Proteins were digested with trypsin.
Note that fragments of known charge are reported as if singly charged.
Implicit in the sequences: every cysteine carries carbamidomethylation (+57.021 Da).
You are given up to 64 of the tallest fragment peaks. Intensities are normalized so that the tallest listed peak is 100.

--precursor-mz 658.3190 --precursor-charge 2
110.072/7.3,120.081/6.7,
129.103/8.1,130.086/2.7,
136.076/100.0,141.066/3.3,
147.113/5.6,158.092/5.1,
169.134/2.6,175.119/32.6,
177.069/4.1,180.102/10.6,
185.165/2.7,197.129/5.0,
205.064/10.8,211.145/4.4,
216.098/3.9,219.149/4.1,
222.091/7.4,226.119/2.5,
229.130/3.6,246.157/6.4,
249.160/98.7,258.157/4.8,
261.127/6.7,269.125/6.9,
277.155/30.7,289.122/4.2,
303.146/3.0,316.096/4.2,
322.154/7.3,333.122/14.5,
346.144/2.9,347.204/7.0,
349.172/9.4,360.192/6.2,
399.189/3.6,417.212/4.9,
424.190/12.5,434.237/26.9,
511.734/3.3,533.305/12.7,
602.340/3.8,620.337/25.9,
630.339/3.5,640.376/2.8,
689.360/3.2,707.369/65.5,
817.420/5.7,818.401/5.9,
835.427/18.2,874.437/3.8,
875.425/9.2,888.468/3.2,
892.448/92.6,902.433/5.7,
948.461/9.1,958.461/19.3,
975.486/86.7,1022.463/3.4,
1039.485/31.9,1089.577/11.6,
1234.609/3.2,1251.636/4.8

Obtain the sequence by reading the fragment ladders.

Precursor (2+) at m/z 658.3190: neutral mass 1314.623 Da.

Beginning at water plus a proton (19.018), read the y ions from the C-terminus:
y1 175.119: +156.101 = R
y2 246.157: +71.038 = A
y3 347.204: +101.047 = T
y4 434.237: +87.033 = S
y5 533.305: +99.068 = V
y6 620.337: +87.032 = S
y7 707.369: +87.032 = S
y8 835.427: +128.058 = Q
y9 892.448: +57.021 = G
y10 1039.485: +147.037 = M(+15.99)
What is left from the last y ion to MH+: 276.15 = a gap (could be L/I + Y, in either order)

Stepping through the b ions from the N-terminus, beginning from a proton (1.007):
b2 277.155: +276.148 = a gap (could be L/I + Y, in either order)
b3 424.190: +147.035 = M(+15.99)

Reading, N- to C-terminus: [276.148]M[+15.9949]GQSSVSTAR (unresolved stretches are given as masses).

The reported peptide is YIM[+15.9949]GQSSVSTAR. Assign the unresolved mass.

- YI: calculated 276.147, observed 276.148
Total: 1314.624 Da calculated, 1314.623 Da from the precursor.

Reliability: 99%
Ions assigned: 175.119 is y1; 246.157 is y2; 347.204 is y3; 434.237 is y4; 533.305 is y5; 620.337 is y6; 707.369 is y7; 835.427 is y8; 892.448 is y9; 1039.485 is y10; 277.155 is b2; 424.190 is b3; 158.092 is y1-NH3; 229.130 is y2-NH3; 417.212 is y4-NH3; 689.360 is y7-H2O; 817.420 is y8-H2O; 818.401 is y8-NH3; 874.437 is y9-H2O; 875.425 is y9-NH3; 975.486 is y10-CH4SO; 1022.463 is y10-NH3; 511.734 is y10-NH3^2; 360.192 is b3-CH4SO; 249.160 is a2; 177.069 is int(M[+15.9949]G-CO); 205.064 is int(M[+15.9949]G); 216.098 is int(QS); 261.127 is int(IM[+15.9949]); 333.122 is int(M[+15.9949]GQ); 136.076 is imm Y